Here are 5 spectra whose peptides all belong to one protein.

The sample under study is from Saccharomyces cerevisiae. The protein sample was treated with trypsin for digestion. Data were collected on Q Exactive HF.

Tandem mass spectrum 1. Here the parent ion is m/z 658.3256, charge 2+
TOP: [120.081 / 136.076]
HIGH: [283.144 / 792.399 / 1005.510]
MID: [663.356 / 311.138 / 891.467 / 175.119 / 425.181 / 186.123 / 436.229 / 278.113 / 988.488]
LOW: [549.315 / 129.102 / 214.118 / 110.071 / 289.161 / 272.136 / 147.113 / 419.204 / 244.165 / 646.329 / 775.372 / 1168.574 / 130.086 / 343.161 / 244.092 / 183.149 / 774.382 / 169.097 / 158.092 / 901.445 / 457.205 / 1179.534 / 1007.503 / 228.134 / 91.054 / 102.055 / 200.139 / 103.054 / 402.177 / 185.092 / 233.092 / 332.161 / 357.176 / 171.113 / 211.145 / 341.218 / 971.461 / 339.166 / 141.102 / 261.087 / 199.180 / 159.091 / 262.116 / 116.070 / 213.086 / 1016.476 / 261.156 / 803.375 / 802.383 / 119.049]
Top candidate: FYNVENIFNR
Estimated confidence: 99%
What each peak is:
- imm. E, 102.055
- imm. F, 120.081
- imm. Y, 136.076
- y1-NH3, 158.092
- y1, 175.119
- int NV-CO, 186.123
- int NI-CO, 200.139
- int NV, 214.118
- int NI, 228.134
- int EN, 244.092
- int FN, 262.116
- y2-NH3, 272.136
- int YN, 278.113
- a2, 283.144
- y2, 289.161
- b2, 311.138
- int ENI-H2O, 339.166
- int NVE, 343.161
- int ENI, 357.176
- y3-NH3, 419.204
- b3, 425.181
- y3, 436.229
- int NVEN, 457.205
- y4, 549.315
- y5-NH3, 646.329
- y5, 663.356
- y6-H2O, 774.382
- y6-NH3, 775.372
- y6, 792.399
- y7, 891.467
- y8-NH3, 988.488
- y8, 1005.510
- y9, 1168.574

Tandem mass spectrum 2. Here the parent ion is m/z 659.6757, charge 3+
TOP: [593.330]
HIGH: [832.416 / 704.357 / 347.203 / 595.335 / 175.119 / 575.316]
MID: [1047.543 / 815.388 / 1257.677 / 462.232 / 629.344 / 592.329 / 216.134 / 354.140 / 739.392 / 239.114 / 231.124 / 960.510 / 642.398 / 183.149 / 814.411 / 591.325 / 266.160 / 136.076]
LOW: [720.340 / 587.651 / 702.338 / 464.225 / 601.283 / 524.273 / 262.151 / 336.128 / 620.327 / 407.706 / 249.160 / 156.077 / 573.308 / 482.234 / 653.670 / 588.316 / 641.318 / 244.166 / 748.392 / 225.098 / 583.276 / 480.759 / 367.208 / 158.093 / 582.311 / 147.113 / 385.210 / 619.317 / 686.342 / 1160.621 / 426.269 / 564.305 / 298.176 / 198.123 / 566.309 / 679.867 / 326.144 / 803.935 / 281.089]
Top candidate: TN[Deamidated]HKHTPISKQEIDTAR
Estimated confidence: 95%
What each peak is:
- y1-NH3, 158.093
- y1, 175.119
- int SK-H2O, 198.123
- int SK, 216.134
- int HT, 239.114
- int HK, 266.160
- int PIS, 298.176
- a3, 326.144
- b3-H2O, 336.128
- y3, 347.203
- b3, 354.140
- int KHT, 367.208
- y7-H2O²⁺, 407.706
- int PISK, 426.269
- y4, 462.232
- b4-H2O, 464.225
- y8²⁺, 480.759
- b4, 482.234
- y9²⁺, 524.273
- b10-H2O²⁺, 564.305
- b10²⁺, 573.308
- y5, 575.316
- y15³⁺, 587.651
- b5-H2O, 601.283
- y11²⁺, 629.344
- prec-H2O³⁺, 653.670
- y12²⁺, 679.867
- y6-H2O, 686.342
- b6-H2O, 702.338
- y6, 704.357
- b6, 720.340
- y13-H2O²⁺, 739.392
- y13²⁺, 748.392
- y14-NH3²⁺, 803.935
- y7-H2O, 814.411
- y7-NH3, 815.388
- y7, 832.416
- y8, 960.510
- y9, 1047.543
- y10, 1160.621
- y11, 1257.677

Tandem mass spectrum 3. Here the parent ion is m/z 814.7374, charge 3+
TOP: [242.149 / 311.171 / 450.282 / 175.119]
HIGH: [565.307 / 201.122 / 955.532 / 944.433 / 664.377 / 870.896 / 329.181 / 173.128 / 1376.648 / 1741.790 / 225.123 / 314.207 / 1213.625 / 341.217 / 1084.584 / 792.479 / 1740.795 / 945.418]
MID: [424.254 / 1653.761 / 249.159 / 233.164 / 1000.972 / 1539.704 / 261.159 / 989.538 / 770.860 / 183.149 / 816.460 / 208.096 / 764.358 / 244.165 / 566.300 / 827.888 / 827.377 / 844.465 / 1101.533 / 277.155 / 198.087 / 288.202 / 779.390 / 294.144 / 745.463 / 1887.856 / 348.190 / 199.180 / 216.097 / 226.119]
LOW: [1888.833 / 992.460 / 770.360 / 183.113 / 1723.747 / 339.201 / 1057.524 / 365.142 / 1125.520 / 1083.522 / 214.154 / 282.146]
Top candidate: LQSILFSNYM[Dioxidation]EEYKVDFKR
Estimated confidence: 90%
What each peak is:
- int SI-CO, 173.128
- y1, 175.119
- int SI-H2O, 183.113
- int QS-H2O, 198.087
- int SI, 201.122
- a2, 214.154
- int QS, 216.097
- b2-NH3, 225.123
- int LF-CO, 233.164
- b2, 242.149
- int LF, 261.159
- b3-H2O, 311.171
- int SIL, 314.207
- b3, 329.181
- int LFS, 348.190
- b4-H2O, 424.254
- y3, 450.282
- y4, 565.307
- y5, 664.377
- y11²⁺, 770.360
- y6, 792.479
- y12²⁺, 827.377
- y13²⁺, 870.896
- y14²⁺, 944.433
- y7, 955.532
- y15-NH3²⁺, 992.460
- y15²⁺, 1000.972
- y16²⁺, 1057.524
- y8, 1084.584
- y9, 1213.625
- y10, 1376.648
- y11, 1539.704
- y12, 1653.761
- y13-NH3, 1723.747
- y13, 1740.795
- y13 M+1, 1741.790
- y14, 1887.856

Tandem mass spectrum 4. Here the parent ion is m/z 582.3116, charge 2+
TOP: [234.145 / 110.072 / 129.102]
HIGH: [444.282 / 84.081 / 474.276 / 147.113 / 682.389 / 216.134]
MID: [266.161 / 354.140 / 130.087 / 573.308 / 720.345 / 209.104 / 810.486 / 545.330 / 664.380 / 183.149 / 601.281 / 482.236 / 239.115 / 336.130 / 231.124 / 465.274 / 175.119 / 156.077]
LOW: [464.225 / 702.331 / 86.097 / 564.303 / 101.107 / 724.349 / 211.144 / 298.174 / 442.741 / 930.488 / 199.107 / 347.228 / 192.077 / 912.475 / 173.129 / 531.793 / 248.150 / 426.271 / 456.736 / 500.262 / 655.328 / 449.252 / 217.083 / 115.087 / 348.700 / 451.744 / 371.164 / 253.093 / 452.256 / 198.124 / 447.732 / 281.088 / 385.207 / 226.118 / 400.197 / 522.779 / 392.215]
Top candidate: TN[Deamidated]HKHTPISK
Estimated confidence: 99%
What each peak is:
- imm. K-NH3, 84.081
- imm. L/I, 86.097
- imm. K, 101.107
- imm. H, 110.072
- y1-H2O, 129.102
- y1-NH3, 130.087
- y1, 147.113
- int PI-CO, 183.149
- int TP, 199.107
- int PI, 211.144
- y2-H2O, 216.134
- b2, 217.083
- y2, 234.145
- int HT, 239.115
- int N[Deamidated]H, 253.093
- int HK, 266.161
- int PIS, 298.174
- b3-H2O, 336.130
- y3, 347.228
- b3, 354.140
- b7-H2O²⁺, 400.197
- y4-H2O, 426.271
- y4, 444.282
- int HTPI, 449.252
- b8-H2O²⁺, 456.736
- b4-H2O, 464.225
- y8-H2O²⁺, 465.274
- y8²⁺, 474.276
- b4, 482.236
- y9-H2O²⁺, 522.779
- y9²⁺, 531.793
- y5, 545.330
- prec-H2O²⁺, 573.308
- b5-H2O, 601.281
- y6-H2O, 664.380
- y6, 682.389
- b6-H2O, 702.331
- b6, 720.345
- y7, 810.486
- b8-H2O, 912.475
- b8, 930.488

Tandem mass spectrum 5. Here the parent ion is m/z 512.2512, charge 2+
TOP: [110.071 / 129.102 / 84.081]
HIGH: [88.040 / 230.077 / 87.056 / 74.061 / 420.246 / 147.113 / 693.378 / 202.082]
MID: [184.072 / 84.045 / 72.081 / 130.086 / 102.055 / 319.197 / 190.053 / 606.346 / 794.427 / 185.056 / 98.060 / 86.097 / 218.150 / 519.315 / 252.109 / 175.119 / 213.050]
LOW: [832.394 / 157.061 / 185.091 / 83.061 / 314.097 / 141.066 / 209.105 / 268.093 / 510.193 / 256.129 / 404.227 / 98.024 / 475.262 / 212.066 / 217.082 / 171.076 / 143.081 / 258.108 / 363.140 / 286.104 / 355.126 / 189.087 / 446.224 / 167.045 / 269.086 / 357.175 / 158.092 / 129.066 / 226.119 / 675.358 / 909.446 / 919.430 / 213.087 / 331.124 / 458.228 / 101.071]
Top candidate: NDTSSVTTAK
Estimated confidence: 99%
What each peak is:
- imm. V, 72.081
- imm. T, 74.061
- imm. K-NH3, 84.081
- a1, 87.056
- imm. D, 88.040
- y1-H2O, 129.102
- y1-NH3, 130.086
- y1, 147.113
- a2, 202.082
- b2-H2O, 212.066
- b2-NH3, 213.050
- y2, 218.150
- b2, 230.077
- b3-NH3, 314.097
- y3, 319.197
- b3, 331.124
- y4, 420.246
- y9-H2O²⁺, 446.224
- y5, 519.315
- y6, 606.346
- y7, 693.378
- y8, 794.427
- y9, 909.446

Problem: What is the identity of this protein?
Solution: Histone-lysine N-methyltransferase, H3 lysine-79 specific (DOT1, Q04089).

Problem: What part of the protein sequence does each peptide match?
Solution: TNHKHTPISK (140-149), TNHKHTPISKQEIDTAR (140-156), NDTSSVTTAK (229-238), LQSILFSNYMEEYKVDFKR (239-257), FYNVENIFNR (519-528).

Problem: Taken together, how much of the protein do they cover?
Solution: 56 of its 582 residues (10%).